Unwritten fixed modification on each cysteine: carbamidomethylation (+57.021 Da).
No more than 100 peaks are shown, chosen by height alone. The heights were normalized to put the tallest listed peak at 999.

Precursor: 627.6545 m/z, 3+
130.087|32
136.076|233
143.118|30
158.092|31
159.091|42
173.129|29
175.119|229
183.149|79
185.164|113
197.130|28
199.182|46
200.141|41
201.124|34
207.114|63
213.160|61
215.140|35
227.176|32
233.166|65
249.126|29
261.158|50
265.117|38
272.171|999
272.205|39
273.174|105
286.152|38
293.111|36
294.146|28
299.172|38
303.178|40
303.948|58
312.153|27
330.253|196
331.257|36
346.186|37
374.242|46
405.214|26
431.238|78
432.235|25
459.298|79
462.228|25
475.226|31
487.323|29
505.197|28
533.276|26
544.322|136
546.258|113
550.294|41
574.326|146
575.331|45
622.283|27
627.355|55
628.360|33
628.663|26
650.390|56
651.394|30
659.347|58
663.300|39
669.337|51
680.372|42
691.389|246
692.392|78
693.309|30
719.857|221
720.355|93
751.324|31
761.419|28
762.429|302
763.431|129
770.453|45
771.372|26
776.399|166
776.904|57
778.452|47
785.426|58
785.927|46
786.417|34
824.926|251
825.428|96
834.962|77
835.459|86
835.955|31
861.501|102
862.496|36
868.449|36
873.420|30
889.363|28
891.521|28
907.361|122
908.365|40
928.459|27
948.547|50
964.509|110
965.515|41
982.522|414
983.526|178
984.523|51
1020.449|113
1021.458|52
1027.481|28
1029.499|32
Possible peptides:
  DEKEFEELVAFIQQR [0.90]
PTMs: none
Molecular formula: C84H129N21O28
Theoretical neutral mass: 1879.9316 Da
Precursor mass error: +5.4 ppm
Explained intensity: 22%
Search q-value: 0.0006
Species: Mus musculus
Peak assignments: y1-17 158.09, y1 175.12, y2-17 286.15, y2 303.18, int KEF 405.21, y3 431.24, y4 544.32, y5 691.39, y5 iso1 692.39, y6 762.43, y6 iso1 763.43, y7 861.50, b7-18 889.36, b7 907.36, b7 iso1 908.37, b8 1020.45, b8 iso1 1021.46

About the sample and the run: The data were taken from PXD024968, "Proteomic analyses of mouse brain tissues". Sample from Mus musculus. Tissue proteins run briefly into an SDS-PAGE gel, single band excised, trypsin digested; label-free shotgun LC-MS/MS on a Q Exactive HF; Mascot search against mouse SwissProt. The proteins were cleaved with trypsin. Fragmentation by HCD; spectra measured on Q Exactive HF.